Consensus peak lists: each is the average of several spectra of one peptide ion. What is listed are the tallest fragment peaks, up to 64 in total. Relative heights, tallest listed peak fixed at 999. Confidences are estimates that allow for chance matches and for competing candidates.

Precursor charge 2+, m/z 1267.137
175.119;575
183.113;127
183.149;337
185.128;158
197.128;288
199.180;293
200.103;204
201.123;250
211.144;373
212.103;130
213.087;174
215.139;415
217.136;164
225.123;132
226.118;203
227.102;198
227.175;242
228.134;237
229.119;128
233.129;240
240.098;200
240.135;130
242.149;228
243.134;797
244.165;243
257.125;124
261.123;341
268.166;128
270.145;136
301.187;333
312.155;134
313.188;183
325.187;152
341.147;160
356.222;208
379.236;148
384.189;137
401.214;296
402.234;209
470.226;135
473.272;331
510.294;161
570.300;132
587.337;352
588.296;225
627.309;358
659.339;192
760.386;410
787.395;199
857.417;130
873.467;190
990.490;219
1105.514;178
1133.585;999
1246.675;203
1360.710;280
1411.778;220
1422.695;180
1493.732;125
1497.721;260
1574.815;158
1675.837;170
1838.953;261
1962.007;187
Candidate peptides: {"IELSSAQ(deam)QTDVNLPYITADATGPK": "low", "IELSSAQQ(deam)TDVNLPYITADATGPK": "low"}
Source protein: Chaperone protein DnaK (dnaK, P0A6Y8) | Location: 271-294 | Protein's organism: Escherichia coli
Peak labels for the first candidate: y2 244.165, y3 301.187, y4 402.234, y5 473.272, y6 588.296, y7 659.339, y8 760.386, y9 873.467, y11 1133.585, y12 1246.675, y13 1360.710, y15 1574.815, y16 1675.837, b2 243.134, b3 356.222, b14 1497.721, b2-H2O 225.123, a2 215.139, NLP internal 325.187

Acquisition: Species: Escherichia coli. The peptide ions were fragmented by HCD.